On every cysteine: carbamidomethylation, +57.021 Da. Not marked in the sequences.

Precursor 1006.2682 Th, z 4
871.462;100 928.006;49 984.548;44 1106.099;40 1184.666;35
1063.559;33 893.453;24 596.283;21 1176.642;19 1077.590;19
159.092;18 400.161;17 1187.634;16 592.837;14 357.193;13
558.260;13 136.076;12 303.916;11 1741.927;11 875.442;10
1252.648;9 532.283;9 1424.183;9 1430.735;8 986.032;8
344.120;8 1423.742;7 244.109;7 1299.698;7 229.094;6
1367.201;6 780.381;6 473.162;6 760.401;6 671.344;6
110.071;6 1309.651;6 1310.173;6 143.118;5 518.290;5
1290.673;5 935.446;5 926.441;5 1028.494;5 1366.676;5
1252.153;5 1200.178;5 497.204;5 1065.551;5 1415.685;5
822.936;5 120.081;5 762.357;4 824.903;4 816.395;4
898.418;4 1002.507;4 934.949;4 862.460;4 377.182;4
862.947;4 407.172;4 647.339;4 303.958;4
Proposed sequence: DFHPVPSIIGINNDEYGWILPTIMDPAQKIEEITR
Confidence: 0.99
Formula: C183H281N45O55S; Calculated monoisotopic mass: 4021.0295 Da; Mass error: +3.5 ppm; Backbone bonds with an ion: 19 of 34; Protein: Pyrethroid hydrolase Ces2e (Ces2e, Q8BK48); Protein's organism: Mus musculus
Peak annotations: 110.071 is imm. H | 120.081 is imm. F | 136.076 is imm. Y | 159.092 is imm. W | 229.094 is internal NN | 244.109 is internal GW | 344.120 is internal NND | 357.193 is internal GWI | 400.161 is b3+ | 407.172 is internal YGW | 473.162 is internal NNDE | 518.290 is y4+ | 532.283 is b10++ | 558.260 is internal PTIMD | 592.837 is y10++ | 596.283 is b5+ | 647.339 is y5+ | 762.357 is b7-H2O+ | 816.395 is b15-NH3++ | 822.936 is y14++ | 824.903 is b15++ | 862.460 is y15-H2O++ | 862.947 is y15-NH3++ | 871.462 is y15++ | 875.442 is b8-H2O+ | 893.453 is b8+ | 926.441 is b17-NH3++ | 928.006 is y16++ | 934.949 is b17++ | 935.446 is b17++ iso1 | 984.548 is y17++ | 1063.559 is b10+ | 1077.590 is y18++ | 1106.099 is y19++ | 1176.642 is b11+ | 1184.666 is y10+ | 1187.634 is y20++ | 1252.153 is y21++ | 1252.648 is y21++ iso1 | 1299.698 is y11+ | 1366.676 is y23++ | 1430.735 is y12+ | 1741.927 is y15+

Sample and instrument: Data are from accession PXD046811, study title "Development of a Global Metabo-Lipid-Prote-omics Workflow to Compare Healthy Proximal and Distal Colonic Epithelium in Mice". Taxon: Mus musculus. Digestion: trypsin. Tandem mass spectra were obtained on Q Exactive HF-X by means of HCD fragmentation.